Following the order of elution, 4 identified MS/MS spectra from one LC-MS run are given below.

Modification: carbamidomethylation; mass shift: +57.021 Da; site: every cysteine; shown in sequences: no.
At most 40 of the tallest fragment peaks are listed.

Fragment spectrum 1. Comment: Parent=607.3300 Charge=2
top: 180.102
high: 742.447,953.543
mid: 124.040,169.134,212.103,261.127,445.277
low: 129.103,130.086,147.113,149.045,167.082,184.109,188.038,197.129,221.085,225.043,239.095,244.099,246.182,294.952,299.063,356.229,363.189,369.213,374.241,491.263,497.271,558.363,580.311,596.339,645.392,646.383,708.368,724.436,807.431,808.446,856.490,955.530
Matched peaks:
ion	m/z
y9	953.543
y7	742.447
b2	261.127
y4	445.277
PSLAQ internal	497.271
PSLAQV internal	596.339
y1	147.113
y5	558.363
y8	856.490
y1-H2O	129.103
PSLA internal	369.213
b2-CH4SO	197.129
y2	246.182
y6	645.392
PNPSLA internal	580.311
y1-NH3	130.086
y3	374.241
y7-H2O	724.436
y3-H2O	356.229
Sequence: LM[Oxidation]PNPSLAQVK (almost certain, 99%)

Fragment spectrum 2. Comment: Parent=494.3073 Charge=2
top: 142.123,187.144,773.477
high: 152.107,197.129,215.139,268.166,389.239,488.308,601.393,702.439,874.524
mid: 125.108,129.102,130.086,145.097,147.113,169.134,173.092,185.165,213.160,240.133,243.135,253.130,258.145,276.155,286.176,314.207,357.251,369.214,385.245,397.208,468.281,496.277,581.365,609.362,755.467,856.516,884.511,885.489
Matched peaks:
ion	m/z
y7	773.477
a2	187.144
y3	389.239
b2	215.139
b2-H2O	197.129
y6	702.439
b3-H2O	268.166
y8	874.524
y4	488.308
y5	601.393
ATLV internal	385.245
y2-H2O	258.145
y1-H2O	129.102
y1	147.113
y2	276.155
b4-H2O	369.214
y7-H2O	755.467
y1-NH3	130.086
b3	286.176
y8-H2O	856.516
TLV internal	314.207
TA internal	173.092
LV internal	213.160
b6-H2O	581.365
TA-CO internal	145.097
LV-CO internal	185.165
LE internal	243.135
Sequence: LTATLVLEK (almost certain, 99%)

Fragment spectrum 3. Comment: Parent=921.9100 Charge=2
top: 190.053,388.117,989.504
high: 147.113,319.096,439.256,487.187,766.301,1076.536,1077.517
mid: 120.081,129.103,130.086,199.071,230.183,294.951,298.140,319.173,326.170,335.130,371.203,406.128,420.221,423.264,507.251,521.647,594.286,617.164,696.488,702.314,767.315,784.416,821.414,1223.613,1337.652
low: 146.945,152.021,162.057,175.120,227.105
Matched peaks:
ion	m/z
y10	989.504
y11	1076.536
y6	594.286
y13	1337.652
y3	319.173
y12	1223.613
y5	507.251
y8	821.414
y4	420.221
immonium F	120.081
y1	175.120
Sequence: [Carbamyl]-M[Oxidation]ESVNFSPANLSSTGSR (highly likely, 90%)

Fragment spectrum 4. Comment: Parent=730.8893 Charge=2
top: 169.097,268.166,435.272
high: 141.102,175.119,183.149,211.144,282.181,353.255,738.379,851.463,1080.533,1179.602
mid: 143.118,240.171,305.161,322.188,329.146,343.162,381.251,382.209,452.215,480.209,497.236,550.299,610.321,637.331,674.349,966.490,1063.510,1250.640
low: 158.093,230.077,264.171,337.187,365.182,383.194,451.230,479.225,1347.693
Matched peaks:
ion	m/z
PA internal	169.097
y3	435.272
PAV internal	268.166
b2	211.144
PA-CO internal	141.102
y9	1080.533
b3	282.181
y6	738.379
y7	851.463
a2	183.149
y1	175.119
a4	353.255
y10	1179.602
y11	1250.640
y5	637.331
y12++	674.349
y8	966.490
PAVN internal	382.209
PAVND internal	497.236
y2	322.188
b4	381.251
y4	550.299
VND internal	329.146
NDL internal	343.162
y2-NH3	305.161
y9-NH3	1063.510
b6	610.321
b3-H2O	264.171
ND internal	230.077
y12	1347.693
y1-NH3	158.093
Sequence: IPAVNDLTSDLFR (almost certain, 99%)

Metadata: Sample origin: Homo sapiens. Ion dissociation was performed by HCD.